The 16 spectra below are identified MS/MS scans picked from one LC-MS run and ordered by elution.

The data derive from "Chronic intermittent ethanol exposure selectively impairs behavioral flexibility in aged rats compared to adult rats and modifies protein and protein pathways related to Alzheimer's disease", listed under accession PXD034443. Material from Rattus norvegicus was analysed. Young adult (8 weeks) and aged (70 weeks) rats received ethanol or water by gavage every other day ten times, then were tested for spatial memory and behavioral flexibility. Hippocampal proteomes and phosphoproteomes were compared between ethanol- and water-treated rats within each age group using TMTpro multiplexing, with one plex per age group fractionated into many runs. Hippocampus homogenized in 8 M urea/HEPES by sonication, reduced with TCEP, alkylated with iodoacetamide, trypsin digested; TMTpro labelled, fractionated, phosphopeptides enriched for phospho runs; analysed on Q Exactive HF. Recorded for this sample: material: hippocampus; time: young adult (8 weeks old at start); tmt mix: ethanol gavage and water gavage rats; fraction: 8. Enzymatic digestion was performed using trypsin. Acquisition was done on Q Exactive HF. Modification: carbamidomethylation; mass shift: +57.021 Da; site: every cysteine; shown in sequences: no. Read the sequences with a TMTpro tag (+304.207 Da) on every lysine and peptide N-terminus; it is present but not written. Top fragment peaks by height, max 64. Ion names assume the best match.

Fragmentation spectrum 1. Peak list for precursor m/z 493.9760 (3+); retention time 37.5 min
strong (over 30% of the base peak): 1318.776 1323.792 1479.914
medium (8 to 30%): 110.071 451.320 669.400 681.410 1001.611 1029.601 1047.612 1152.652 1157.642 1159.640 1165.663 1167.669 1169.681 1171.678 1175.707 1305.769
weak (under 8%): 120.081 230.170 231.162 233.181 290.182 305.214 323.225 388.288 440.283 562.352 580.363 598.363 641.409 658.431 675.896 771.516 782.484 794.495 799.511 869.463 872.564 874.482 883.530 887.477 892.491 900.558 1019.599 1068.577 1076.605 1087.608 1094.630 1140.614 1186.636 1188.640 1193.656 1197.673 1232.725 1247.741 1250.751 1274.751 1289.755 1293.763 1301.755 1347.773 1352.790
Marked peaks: {"b1^2+": 231.162, "tag ion": 305.214, "y1": 451.320, "y2-H2O": 562.352, "y2": 580.363, "b3-NH3": 598.363, "b4-NH3": 669.400, "y3": 681.410, "a5": 771.516, "b5-NH3": 782.484, "y4": 794.495, "b5": 799.511, "a6": 872.564, "b6-NH3": 883.530, "b6": 900.558, "a7": 1001.611, "y7": 1019.599, "b7": 1029.601, "p": 1479.914}
What it could be:
  RGPALTEK, 90%

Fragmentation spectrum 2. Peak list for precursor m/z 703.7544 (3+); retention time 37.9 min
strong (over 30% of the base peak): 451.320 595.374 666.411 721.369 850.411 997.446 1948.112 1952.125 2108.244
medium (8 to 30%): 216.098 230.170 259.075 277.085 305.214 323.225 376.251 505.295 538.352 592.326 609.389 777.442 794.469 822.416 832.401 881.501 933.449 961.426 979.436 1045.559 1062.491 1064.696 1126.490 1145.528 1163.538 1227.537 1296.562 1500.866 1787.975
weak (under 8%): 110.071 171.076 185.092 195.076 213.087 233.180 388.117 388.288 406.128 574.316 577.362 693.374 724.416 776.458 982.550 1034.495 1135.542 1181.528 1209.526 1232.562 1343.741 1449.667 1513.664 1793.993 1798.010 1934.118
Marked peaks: {"imm(H)": 110.071, "tag ion": 305.214, "y1": 451.320, "y2": 538.352, "y3": 609.389, "y4": 724.416, "y7": 1045.559, "b4": 1064.696, "b8": 1500.866}
What it could be:
  VKVEPSHDASK, 90%
Probable second peptide in the scan: AESEEM(ox)ETSQAGSK (3+), giving b2 505.295, b3 592.326, y3 595.374, y4 666.411, b4 721.369, y5 794.469, b5 850.411, y6 881.501, y7 982.550, b6 997.446, b7 1126.490, b8 1227.537, b11 1513.664

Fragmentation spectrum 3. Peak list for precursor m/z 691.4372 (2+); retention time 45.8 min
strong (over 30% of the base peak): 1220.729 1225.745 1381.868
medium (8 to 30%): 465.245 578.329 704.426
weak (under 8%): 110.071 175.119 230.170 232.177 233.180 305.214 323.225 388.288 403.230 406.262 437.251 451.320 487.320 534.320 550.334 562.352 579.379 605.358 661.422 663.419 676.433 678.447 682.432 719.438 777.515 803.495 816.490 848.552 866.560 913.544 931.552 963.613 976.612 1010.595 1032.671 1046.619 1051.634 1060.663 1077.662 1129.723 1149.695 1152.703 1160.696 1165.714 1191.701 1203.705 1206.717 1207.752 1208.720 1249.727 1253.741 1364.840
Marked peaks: {"tag ion": 305.214, "b1": 406.262, "y1": 451.320, "b2": 534.320, "y2-NH3": 562.352, "y2": 579.379, "b3": 605.358, "y3-NH3": 661.422, "a4": 676.433, "y3": 678.447, "p-H2O^2+": 682.432, "b4": 704.426, "y4": 777.515, "b5": 803.495, "y5": 848.552, "b6-H2O": 913.544, "b6": 931.552, "y6": 976.612, "p": 1381.868}
What it could be:
  TQAVVQK, 99%

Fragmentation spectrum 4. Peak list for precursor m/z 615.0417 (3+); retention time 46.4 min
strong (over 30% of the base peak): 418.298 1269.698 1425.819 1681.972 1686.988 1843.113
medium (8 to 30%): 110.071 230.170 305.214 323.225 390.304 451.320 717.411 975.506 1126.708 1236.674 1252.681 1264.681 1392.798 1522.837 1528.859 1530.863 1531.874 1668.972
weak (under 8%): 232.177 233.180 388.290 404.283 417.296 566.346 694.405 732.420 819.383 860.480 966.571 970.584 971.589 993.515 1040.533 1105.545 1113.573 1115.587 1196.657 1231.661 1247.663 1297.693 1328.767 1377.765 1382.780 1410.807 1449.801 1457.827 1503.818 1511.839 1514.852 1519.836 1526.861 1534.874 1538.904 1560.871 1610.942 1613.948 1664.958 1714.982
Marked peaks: {"tag ion": 305.214, "a1": 390.304, "b1": 418.298, "y1": 451.320, "y2": 566.346, "y3": 694.405, "b4": 717.411, "internal-PSDK": 732.420, "internal-PSDKQ": 860.480, "internal-PSDKQD": 975.506, "y4": 1126.708, "y6": 1328.767, "b7": 1392.798, "y7": 1425.819, "p": 1843.113}
What it could be:
  IPSDKQDK, 99%

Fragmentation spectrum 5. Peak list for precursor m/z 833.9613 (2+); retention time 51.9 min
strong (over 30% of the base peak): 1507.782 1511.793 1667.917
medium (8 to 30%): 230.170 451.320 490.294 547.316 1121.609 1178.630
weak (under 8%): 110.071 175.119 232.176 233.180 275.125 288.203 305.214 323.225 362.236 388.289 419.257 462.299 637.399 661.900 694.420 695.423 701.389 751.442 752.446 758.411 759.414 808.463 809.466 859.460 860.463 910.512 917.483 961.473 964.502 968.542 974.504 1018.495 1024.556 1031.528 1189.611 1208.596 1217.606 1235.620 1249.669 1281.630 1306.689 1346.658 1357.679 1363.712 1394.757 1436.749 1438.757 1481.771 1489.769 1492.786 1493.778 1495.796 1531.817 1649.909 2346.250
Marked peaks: {"tag ion": 305.214, "b1": 362.236, "b2": 419.257, "y1": 451.320, "a3": 462.299, "b3": 490.294, "b4": 547.316, "y2": 637.399, "y3": 694.420, "b6": 701.389, "y4": 751.442, "b7": 758.411, "y5": 808.463, "b8": 859.460}
What it could be:
  GGAGPGGTGGGWK, 90%

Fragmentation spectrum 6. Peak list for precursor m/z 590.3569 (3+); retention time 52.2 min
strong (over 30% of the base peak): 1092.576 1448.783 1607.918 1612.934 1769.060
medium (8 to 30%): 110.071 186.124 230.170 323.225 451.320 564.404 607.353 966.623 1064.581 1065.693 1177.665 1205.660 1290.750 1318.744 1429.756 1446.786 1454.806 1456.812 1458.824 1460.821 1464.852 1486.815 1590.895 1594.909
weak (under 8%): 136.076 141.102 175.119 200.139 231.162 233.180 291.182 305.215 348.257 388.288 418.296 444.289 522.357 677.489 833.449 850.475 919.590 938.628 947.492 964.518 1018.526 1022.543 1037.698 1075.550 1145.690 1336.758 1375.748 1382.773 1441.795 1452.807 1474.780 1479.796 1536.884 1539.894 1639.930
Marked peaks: {"imm(Y)": 136.076, "b1^2+": 231.162, "tag ion": 305.215, "y1": 451.320, "y2": 564.404, "b2-NH3": 607.353, "y3": 677.489, "b4-NH3": 833.449, "b4": 850.475, "y6": 919.590, "b6-NH3": 947.492, "b6": 964.518, "a7": 1064.581, "b7-NH3": 1075.550, "b7": 1092.576, "y8": 1145.690, "a8": 1177.665, "b8": 1205.660, "y9-H2O": 1290.750, "b9": 1318.744, "p": 1769.060}
What it could be:
  RYPEGGQILK, 99%

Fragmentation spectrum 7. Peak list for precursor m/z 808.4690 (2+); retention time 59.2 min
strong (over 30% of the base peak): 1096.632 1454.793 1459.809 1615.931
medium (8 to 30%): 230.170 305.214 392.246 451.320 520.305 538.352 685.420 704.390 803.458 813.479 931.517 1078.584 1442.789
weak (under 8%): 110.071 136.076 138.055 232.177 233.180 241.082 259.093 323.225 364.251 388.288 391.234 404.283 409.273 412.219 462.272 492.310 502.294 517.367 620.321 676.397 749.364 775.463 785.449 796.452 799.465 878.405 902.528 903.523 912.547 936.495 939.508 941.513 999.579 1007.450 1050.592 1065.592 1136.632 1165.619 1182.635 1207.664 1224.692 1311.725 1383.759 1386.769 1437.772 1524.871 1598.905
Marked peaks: {"tag ion": 305.214, "a1": 364.251, "b1": 392.246, "internal-QPSV": 412.219, "y1": 451.320, "a2": 492.310, "b2-H2O": 502.294, "b2": 520.305, "y2": 538.352, "a4": 676.397, "y3": 685.420, "b4": 704.390, "a5": 775.463, "b5-H2O": 785.449, "y4-NH3": 796.452, "p-H2O^2+": 799.465, "b5": 803.458, "y4": 813.479, "a6": 903.523, "y5": 912.547, "b6": 931.517, "y6": 999.579, "a7": 1050.592, "b7": 1078.584, "y7": 1096.632, "b8": 1165.619, "y8-NH3": 1207.664, "y8": 1224.692, "p": 1615.931}
What it could be:
  SQPSVQFSK, 99%

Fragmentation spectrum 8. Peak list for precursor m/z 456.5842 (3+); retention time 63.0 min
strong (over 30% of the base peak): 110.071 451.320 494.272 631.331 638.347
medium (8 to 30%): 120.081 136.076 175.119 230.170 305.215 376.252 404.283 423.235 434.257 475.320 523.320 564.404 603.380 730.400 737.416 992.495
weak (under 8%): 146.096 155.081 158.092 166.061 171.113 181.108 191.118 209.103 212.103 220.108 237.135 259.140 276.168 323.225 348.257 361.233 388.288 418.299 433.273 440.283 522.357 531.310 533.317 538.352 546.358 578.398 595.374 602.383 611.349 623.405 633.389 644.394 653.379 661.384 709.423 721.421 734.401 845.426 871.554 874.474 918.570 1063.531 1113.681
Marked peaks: {"imm(H)": 110.071, "imm(F)": 120.081, "y1-NH3": 158.092, "y1": 175.119, "internal-HA-CO": 181.108, "internal-HA": 209.103, "internal-VH": 237.135, "y2-NH3": 259.140, "y2": 276.168, "tag ion": 305.215, "a1": 348.257, "b1": 376.252, "y3": 423.235, "y4": 494.272, "b2": 523.320, "y5": 631.331, "b3": 638.347, "a4": 709.423, "y6": 730.400, "b4": 737.416, "y7": 845.426, "b5": 874.474, "y8": 992.495}
What it could be:
  AFDVHAFTR, 99%

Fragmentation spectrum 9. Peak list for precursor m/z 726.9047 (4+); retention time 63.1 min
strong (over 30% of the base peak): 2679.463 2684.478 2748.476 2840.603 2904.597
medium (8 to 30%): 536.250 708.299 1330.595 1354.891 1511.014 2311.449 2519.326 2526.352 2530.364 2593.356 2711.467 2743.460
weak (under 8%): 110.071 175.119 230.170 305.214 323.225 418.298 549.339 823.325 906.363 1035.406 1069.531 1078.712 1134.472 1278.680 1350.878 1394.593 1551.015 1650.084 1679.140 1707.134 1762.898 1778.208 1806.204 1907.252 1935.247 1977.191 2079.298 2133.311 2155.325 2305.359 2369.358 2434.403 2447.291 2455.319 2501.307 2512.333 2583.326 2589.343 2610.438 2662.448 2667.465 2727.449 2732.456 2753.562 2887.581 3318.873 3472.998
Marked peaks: {"y1": 175.119, "tag ion": 305.214, "b1": 418.298, "y4": 536.250, "y6": 708.299, "y7": 823.325, "y8-CH4SO": 906.363, "y9-CH4SO": 1035.406, "b4": 1078.712, "y10-CH4SO": 1134.472, "y12-CH4SO": 1330.595, "y12": 1394.593, "b5": 1511.014, "a7": 1679.140, "b7": 1707.134, "y13-CH4SO": 1762.898, "a8": 1778.208, "b8": 1806.204, "a9": 1907.252, "b9": 1935.247, "b11-CH4SO": 2133.311, "b13-CH4SO": 2305.359, "b13": 2369.358, "b14-CH4SO": 2434.403, "p": 2904.597}
What it could be:
  IKVEKPVVEM(ox)DGDEMTR, 90%

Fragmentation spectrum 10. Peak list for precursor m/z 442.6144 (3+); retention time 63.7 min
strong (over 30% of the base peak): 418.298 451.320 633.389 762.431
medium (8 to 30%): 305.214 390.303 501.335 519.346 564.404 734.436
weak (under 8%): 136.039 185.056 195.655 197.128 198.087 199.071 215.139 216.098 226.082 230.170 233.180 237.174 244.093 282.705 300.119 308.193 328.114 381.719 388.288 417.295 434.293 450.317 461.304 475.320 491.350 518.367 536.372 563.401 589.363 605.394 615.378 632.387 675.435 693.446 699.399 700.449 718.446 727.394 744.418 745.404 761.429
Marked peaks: {"y2^2+": 282.705, "tag ion": 305.214, "y1-NH3": 434.293, "y1": 451.320, "b2": 475.320, "y2": 564.404, "a4": 605.394, "b4-H2O": 615.378, "b4": 633.389, "y3-H2O": 675.435, "y3": 693.446, "a5": 734.436, "b5-H2O": 744.418, "b5": 762.431}
What it could be:
  VATGELK, 85%

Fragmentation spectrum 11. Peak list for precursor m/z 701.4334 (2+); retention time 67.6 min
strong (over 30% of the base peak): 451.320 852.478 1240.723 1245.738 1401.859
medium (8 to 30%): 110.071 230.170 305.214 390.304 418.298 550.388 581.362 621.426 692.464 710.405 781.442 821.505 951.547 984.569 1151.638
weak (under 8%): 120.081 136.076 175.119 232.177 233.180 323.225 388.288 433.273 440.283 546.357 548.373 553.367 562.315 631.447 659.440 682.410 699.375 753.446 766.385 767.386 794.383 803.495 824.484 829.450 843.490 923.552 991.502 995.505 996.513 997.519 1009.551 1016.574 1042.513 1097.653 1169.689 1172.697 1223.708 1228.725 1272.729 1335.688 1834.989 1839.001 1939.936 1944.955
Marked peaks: {"imm(Y)": 136.076, "tag ion": 305.214, "a1": 390.304, "b1": 418.298, "y1": 451.320, "y2": 550.388, "a2": 553.367, "b2": 581.362, "y3": 621.426, "a3": 682.410, "y4": 692.464, "b3": 710.405, "a4": 753.446, "b4": 781.442, "y5-H2O": 803.495, "y5": 821.505, "a5": 824.484, "b5": 852.478, "a6": 923.552, "b6": 951.547, "y6": 984.569, "p": 1401.859}
What it could be:
  LYEAAVK, 99%

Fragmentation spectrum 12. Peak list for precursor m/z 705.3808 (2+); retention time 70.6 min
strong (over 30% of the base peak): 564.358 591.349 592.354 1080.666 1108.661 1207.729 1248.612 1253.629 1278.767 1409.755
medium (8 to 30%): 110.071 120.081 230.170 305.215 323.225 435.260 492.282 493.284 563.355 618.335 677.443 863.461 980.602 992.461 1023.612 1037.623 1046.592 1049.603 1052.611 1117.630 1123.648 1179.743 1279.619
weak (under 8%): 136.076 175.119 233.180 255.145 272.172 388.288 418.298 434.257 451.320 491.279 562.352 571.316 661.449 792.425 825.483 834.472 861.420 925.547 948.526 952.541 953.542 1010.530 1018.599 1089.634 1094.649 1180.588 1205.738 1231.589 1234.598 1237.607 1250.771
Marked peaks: {"imm(F)": 120.081, "y1": 175.119, "y2-NH3": 255.145, "y2": 272.172, "tag ion": 305.215, "b1": 418.298, "y5": 618.335, "b4": 792.425, "y7": 861.420, "b5": 863.461, "y8": 992.461, "b6": 1010.530, "p": 1409.755}
What it could be:
  LMNEAFQPR, 90%

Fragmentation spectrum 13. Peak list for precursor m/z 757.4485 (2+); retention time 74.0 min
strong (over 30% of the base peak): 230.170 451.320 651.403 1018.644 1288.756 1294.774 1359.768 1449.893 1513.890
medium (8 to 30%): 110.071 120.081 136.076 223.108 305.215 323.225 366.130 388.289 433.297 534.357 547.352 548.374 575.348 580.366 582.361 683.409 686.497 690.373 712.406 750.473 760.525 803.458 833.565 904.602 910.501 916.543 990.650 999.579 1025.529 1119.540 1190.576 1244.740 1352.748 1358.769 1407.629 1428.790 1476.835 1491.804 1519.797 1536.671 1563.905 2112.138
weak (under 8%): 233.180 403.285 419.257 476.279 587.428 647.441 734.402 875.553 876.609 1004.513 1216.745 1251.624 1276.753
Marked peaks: {"tag ion": 305.215, "b1": 419.257, "y1": 451.320, "b2": 476.279, "y2-CH4SO": 534.357, "a3": 547.352, "b3": 575.348, "y3-CH4SO": 647.441, "b4": 690.373, "y4-CH4SO": 760.525, "b5": 803.458, "y5-CH4SO": 875.553, "b6": 916.543, "b7-CH4SO": 999.579, "p": 1513.890}
What it could be:
  NGVDLLM(ox)K, 90%
Probable second peptide in the scan: GGGVHYEDACGELEFGDDETMK (4+), giving y2 582.361, y3 683.409, b5 712.406, b7 1004.513, b8 1119.540, b9 1190.576, b11 1407.629, b12 1536.671

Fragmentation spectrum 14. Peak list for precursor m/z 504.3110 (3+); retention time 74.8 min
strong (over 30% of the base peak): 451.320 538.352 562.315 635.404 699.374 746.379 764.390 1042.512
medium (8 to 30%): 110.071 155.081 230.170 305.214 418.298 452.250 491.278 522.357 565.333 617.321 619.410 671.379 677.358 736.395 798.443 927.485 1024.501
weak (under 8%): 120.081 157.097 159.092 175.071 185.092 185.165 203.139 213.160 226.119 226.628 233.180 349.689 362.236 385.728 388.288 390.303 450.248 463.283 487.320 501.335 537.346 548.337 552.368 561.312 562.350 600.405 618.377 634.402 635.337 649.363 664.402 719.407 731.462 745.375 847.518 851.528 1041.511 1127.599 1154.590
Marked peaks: {"tag ion": 305.214, "y1": 451.320, "b1": 452.250, "b2-CH4SO": 501.335, "y2": 522.357, "b2": 565.333, "b3-CH4SO": 600.405, "y3": 619.410, "b3": 664.402, "y5": 847.518}
What it could be:
  M(ox)LVIDPAK, 90%

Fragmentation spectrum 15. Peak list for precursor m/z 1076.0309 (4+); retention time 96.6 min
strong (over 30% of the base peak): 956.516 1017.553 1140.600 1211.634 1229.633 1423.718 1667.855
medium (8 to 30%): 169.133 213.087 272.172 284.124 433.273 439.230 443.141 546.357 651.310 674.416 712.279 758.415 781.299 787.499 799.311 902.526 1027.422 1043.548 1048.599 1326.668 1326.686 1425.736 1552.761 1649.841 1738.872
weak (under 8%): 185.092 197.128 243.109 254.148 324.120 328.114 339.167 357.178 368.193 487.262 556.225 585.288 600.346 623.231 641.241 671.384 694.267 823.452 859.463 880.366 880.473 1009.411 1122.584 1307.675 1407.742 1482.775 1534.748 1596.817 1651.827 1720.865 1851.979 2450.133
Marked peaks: {"internal-PV-CO": 169.133, "internal-PS": 185.092, "internal-PV": 197.128, "internal-DP": 213.087, "internal-GNA": 243.109, "internal-PVG": 254.148, "y2": 272.172, "internal-PDA": 284.124, "internal-DDP": 328.114, "internal-QID": 357.178, "internal-PVGN": 368.193, "b1": 433.273, "internal-PVGNA": 439.230, "internal-DDPD": 443.141, "y4": 487.262, "b2": 546.357, "internal-PTASVE": 585.288, "y5": 600.346, "internal-PDDDPT": 641.241, "y6": 671.384, "b3": 674.416, "y7": 758.415, "b4": 787.499, "y8": 859.463, "b5": 902.526, "y9": 956.516, "b6": 1017.553, "y10": 1043.548, "y11-H2O": 1122.584, "y11": 1140.600, "y12": 1211.634, "b8": 1229.633, "y13": 1326.668, "b9": 1326.686, "b10-H2O": 1407.742, "y14": 1423.718, "b11": 1482.775, "y15-H2O": 1534.748, "y15": 1552.761, "b12": 1596.817, "b13-H2O": 1649.841, "y16": 1651.827, "b13": 1667.855, "b15": 1851.979, "y24": 2450.133}
What it could be:
  QLQIDDPDPVGNAALPDDDPTASVEPDAPSPTSALSQPR, 99%

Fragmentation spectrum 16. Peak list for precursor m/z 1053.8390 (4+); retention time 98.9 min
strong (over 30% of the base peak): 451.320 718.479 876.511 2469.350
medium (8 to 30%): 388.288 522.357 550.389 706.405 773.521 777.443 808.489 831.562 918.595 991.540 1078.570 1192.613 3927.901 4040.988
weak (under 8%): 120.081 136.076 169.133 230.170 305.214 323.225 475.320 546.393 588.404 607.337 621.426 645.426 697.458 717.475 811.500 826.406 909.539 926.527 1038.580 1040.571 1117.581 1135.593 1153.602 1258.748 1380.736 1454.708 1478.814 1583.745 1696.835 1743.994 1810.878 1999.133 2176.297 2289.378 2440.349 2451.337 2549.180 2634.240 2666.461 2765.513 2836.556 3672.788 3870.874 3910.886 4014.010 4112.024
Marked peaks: {"imm(F)": 120.081, "tag ion": 305.214, "y1": 451.320, "y2": 522.357, "internal-LK": 546.393, "b3": 607.337, "y3": 621.426, "b4": 706.405, "y4": 718.479, "b5": 777.443, "y5": 831.562, "b6": 876.511, "y6": 918.595, "b7": 991.540, "b8": 1078.570, "b9-H2O": 1117.581, "b9": 1135.593, "b10": 1192.613, "y19^2+": 1258.748, "b12": 1454.708, "b13": 1583.745, "b14": 1696.835, "y14": 1743.994, "b16": 1810.878, "y15": 2176.297, "y16": 2289.378, "b19-H2O": 2451.337, "b19": 2469.350}
What it could be:
  STNVAVDSGGFDELGGLLKPTVASQNQSLPVAK, 99%